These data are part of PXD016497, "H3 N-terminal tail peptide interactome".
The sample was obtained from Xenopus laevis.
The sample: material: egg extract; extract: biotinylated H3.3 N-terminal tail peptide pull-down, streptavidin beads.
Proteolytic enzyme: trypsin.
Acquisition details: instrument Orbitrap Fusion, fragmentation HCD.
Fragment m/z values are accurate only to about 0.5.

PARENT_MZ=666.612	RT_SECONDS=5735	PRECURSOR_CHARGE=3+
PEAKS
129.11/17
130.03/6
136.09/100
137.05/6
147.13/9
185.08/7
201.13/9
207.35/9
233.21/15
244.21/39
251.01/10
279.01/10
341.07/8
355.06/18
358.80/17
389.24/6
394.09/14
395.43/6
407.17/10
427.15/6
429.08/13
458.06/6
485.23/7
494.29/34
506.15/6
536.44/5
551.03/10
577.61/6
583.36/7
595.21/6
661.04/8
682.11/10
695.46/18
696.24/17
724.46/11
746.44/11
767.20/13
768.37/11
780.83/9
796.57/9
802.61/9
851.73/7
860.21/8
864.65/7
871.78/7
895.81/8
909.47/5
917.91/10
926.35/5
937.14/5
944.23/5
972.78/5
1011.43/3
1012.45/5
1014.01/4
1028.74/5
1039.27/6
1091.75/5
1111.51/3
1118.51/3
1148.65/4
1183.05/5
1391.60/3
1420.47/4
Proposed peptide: YDDITPEDIMSAAMYPK with a calcium ion in place of two protons (+37.947 Da); the site is not settled [high]
Observed mass: 1996.814 Da
Fragment matches:
- 129.11: y1-18
- 136.09: imm(Y)
- 147.13: y1
- 244.21: y2
- 251.01: a2
- 279.01: b2
- 389.24: y3-18
- 394.09: b3
- 407.17: y3
- 485.23: b8-18(2+)
- 494.29: b8(2+)
- 506.15: y9(2+)
- 551.03: b9(2+)
- 695.46: b12(2+)
- 746.44: y13(2+)
- 767.20: y7
- 796.57: b14(2+)
- 802.61: y14(2+)
- 860.21: y15(2+)
- 917.91: y16(2+)
- 926.35: b16(2+)
- 1011.43: y9